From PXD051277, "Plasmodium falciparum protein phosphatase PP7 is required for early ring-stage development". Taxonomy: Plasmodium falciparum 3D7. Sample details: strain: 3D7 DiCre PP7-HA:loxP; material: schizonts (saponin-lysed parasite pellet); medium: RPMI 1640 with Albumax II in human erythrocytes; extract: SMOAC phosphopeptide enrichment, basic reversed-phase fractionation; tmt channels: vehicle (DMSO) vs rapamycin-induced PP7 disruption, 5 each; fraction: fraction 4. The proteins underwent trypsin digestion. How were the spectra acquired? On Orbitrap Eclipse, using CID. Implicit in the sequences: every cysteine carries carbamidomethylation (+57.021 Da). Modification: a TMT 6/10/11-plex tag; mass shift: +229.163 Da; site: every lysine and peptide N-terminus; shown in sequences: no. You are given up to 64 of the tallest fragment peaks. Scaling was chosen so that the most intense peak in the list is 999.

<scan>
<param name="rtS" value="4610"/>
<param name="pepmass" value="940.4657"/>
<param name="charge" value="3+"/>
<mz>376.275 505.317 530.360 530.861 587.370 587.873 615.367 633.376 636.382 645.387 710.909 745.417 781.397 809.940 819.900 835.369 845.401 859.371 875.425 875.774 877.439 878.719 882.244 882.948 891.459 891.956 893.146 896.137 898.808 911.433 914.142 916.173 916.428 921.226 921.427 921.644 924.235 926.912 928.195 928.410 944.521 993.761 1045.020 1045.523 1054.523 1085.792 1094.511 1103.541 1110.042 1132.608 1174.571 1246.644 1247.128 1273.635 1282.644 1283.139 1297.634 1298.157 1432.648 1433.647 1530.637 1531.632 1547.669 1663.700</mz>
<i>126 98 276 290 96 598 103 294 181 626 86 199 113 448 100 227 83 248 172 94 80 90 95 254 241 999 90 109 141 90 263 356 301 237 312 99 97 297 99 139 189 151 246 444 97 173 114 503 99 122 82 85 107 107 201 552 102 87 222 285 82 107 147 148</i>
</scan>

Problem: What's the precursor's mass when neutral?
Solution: 2818.375 Da, where the mass equals 3 times (m/z − 1.00728).

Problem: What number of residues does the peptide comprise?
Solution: Peptide length = 15 residues.

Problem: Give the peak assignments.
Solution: 376.275 y1; 530.360 b3^2; 530.861 b3^2 isotope; 587.873 b4^2; 615.367 y3-H2O; 633.376 y3; 636.382 b5-H2O^2; 645.387 b5^2; 710.909 b6^2; 745.417 b7-H3PO4^2; 809.940 b8-H3PO4^2; 877.439 y5; 1045.020 b12-H3PO4^2; 1045.523 b12-H3PO4^2 isotope; 1103.541 y7; 1432.648 y10-H3PO4; 1433.647 y10-H3PO4 isotope; 1547.669 y11-H3PO4

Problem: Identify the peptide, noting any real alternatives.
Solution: KKDDDMS[+79.9663]EPEEDEQK, very high, 99%

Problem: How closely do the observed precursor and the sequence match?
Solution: The calculated value is m/z 940.4658, and the resulting error is -0.1 ppm.